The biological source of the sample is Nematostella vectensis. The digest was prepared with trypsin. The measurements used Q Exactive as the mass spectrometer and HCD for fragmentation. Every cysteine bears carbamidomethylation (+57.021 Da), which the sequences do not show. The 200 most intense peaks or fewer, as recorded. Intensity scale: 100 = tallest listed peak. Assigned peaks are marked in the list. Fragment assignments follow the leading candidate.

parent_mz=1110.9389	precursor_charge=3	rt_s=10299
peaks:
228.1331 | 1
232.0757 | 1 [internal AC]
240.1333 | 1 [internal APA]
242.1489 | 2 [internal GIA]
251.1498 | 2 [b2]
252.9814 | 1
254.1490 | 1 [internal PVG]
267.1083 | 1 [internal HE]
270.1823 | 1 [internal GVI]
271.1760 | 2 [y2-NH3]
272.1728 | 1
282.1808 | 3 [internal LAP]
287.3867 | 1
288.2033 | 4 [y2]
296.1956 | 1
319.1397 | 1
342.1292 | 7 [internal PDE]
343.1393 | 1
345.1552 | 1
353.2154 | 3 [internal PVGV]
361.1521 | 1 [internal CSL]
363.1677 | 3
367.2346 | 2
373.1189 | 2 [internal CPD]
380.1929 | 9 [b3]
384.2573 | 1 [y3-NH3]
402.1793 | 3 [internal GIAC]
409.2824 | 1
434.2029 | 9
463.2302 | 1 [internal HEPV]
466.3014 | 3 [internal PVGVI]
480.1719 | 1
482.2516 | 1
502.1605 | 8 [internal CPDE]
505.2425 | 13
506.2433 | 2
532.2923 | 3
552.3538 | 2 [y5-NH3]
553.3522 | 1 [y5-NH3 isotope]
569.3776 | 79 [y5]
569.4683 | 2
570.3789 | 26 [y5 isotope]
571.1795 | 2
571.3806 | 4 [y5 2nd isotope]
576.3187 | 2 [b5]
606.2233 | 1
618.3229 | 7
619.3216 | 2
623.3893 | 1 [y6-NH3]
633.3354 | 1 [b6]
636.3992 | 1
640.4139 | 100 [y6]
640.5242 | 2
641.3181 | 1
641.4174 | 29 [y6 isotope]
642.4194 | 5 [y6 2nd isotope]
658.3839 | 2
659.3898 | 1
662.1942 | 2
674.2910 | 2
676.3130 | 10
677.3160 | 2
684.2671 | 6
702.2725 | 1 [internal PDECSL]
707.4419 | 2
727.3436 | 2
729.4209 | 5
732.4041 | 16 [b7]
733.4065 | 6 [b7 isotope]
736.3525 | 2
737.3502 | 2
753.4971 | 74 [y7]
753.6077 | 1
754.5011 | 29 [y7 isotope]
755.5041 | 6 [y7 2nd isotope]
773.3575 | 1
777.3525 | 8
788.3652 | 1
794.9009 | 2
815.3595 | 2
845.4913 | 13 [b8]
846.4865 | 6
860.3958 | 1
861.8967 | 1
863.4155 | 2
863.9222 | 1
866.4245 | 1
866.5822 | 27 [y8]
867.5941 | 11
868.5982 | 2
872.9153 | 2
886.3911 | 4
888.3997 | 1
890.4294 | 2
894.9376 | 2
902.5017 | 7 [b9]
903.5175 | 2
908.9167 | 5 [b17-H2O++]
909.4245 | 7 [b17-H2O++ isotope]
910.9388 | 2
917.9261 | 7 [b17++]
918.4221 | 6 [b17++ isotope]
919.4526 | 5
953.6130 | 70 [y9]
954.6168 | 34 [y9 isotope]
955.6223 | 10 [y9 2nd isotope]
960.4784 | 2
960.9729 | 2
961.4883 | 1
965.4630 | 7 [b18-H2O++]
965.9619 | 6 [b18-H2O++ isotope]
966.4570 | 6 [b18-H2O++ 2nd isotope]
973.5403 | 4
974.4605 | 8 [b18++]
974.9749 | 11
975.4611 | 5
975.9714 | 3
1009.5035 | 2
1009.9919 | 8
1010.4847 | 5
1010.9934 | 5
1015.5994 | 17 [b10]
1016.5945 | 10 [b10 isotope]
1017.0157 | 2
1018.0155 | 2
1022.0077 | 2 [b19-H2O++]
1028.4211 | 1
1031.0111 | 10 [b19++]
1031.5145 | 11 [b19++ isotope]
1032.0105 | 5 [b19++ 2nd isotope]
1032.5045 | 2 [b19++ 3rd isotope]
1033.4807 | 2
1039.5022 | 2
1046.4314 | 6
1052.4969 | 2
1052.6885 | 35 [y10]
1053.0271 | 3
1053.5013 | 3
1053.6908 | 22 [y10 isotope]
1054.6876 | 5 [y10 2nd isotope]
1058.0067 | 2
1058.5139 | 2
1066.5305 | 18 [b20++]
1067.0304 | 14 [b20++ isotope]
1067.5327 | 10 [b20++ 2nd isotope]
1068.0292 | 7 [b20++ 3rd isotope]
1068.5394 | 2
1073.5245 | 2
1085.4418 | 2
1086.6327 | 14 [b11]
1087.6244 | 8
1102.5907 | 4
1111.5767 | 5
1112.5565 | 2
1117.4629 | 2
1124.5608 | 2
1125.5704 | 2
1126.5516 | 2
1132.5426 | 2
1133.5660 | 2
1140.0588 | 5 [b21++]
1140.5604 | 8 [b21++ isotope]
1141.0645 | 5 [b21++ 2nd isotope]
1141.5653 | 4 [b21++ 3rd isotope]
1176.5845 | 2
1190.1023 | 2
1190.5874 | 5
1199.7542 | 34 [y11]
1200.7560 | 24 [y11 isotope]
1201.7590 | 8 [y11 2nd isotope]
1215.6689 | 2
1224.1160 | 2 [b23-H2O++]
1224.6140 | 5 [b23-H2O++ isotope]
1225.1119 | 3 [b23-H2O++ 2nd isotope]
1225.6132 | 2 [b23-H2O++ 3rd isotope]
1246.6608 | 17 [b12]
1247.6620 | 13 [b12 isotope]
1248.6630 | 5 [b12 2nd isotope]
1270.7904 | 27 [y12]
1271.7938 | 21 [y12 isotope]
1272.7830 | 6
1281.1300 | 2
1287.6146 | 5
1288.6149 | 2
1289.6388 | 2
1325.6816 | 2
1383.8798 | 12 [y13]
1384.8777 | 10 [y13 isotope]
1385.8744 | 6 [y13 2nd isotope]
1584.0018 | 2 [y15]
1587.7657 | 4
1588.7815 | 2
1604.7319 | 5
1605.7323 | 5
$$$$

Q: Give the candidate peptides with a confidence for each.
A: IHEPVGVIGIACPDECSLLAFVSLLAPAIIR (firm, 99%)

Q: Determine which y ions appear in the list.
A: y2, y5, y6, y7, y8, y9, y10, y11, y12, y13 and y15.

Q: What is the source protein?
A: Aldehyde dehydrogenase domain-containing protein (NEMVEDRAFT_v1g235302, A7SDD6), residues 697 to 727.